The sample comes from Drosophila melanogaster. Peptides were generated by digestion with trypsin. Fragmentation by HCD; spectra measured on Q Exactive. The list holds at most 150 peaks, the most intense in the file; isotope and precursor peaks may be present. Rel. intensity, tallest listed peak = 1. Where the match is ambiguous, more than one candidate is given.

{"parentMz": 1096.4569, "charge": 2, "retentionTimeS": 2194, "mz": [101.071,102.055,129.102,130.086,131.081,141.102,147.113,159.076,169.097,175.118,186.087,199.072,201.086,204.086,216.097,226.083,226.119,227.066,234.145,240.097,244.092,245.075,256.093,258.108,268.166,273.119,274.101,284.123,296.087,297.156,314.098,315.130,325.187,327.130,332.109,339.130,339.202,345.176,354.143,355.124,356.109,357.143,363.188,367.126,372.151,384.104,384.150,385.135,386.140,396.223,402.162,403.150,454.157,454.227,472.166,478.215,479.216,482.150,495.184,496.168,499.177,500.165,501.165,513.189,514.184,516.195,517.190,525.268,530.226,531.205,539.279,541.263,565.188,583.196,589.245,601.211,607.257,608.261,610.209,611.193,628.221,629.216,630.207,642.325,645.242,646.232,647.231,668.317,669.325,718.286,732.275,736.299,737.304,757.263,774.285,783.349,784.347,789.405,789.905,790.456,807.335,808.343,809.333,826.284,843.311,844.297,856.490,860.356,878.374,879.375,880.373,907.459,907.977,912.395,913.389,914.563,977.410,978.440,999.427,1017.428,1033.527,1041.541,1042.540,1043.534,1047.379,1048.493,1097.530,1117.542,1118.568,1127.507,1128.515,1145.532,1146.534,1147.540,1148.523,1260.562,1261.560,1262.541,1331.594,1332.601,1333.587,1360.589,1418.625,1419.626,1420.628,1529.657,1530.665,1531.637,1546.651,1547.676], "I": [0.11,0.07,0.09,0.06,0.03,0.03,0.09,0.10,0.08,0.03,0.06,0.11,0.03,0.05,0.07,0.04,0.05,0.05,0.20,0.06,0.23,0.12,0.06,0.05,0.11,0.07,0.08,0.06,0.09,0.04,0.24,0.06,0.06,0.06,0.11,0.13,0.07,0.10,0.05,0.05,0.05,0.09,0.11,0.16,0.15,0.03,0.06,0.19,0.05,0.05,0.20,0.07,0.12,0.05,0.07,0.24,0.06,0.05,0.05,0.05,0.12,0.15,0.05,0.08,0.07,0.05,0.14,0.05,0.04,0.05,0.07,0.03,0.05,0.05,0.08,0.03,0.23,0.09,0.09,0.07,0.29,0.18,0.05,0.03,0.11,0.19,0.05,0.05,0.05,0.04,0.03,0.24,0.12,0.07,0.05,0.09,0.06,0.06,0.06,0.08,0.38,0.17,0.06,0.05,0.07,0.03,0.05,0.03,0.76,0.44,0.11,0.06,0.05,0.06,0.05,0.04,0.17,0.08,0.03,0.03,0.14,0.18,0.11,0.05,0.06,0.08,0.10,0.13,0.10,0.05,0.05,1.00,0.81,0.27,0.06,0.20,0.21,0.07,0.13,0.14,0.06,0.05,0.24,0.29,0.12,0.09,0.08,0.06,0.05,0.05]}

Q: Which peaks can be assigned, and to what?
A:
147.113: y1
234.145: y2
363.188: y3
478.215: y4
607.257: y5
736.299: y6
807.335: y7
878.374: y8
1145.532: y11
1260.562: y12
1331.594: y13
1418.625: y14
245.075: b2
332.109: b3
403.150: b4
517.190: b5
646.232: b6
774.285: b7
1047.379: b10
129.102: y1-H2O
130.086: y1-NH3
345.176: y3-H2O
589.245: y5-H2O
718.286: y6-H2O
860.356: y8-H2O
1529.657: y15-NH3
227.066: b2-H2O
314.098: b3-H2O
385.135: b4-H2O
499.177: b5-H2O
500.165: b5-NH3
628.221: b6-H2O
757.263: b7-NH3
843.311: b8-H2O
844.297: b8-NH3
102.055: a1
131.081: SA-CO internal
141.102: PA-CO internal
159.076: SA internal
169.097: PA internal
186.087: AN internal
201.086: AE internal
216.097: QS internal
226.083: NE-H2O internal
240.097: EQ-H2O internal
244.092: NE internal
256.093: DSA-H2O internal
258.108: EQ internal
268.166: PAV internal
273.119: SAN internal
274.101: DSA internal
284.123: ADP internal
315.130: ANE internal
339.202: PAVA internal
354.143: NEQ-H2O internal
372.151: NEQ internal
402.162: SANE internal
539.279: PAVAAE internal
101.071: imm Q
386.140: b4-H2O iso1
479.216: y4 iso1
501.165: b5-NH3 iso1
608.261: y5 iso1
647.231: b6 iso1
737.304: y6 iso1
808.343: y7 iso1
879.375: y8 iso1
880.373: y8 iso2
1146.534: y11 iso1
1147.540: y11 iso2
1261.560: y12 iso1
1332.601: y13 iso1
1419.626: y14 iso1
1420.628: y14 iso2
1530.665: y15-NH3 iso1

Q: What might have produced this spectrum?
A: EDSANEQSADPAVAAEEDESK
Match probability: 0.99

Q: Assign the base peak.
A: At m/z 1145.532: y11, corresponding to the last 11 residues (PAVAAEEDESK), charge 1+.

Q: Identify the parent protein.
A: FI06040p (CG11844-RB, B5RIY3), residues 235 to 255; number of other genes with the same peptide: 2.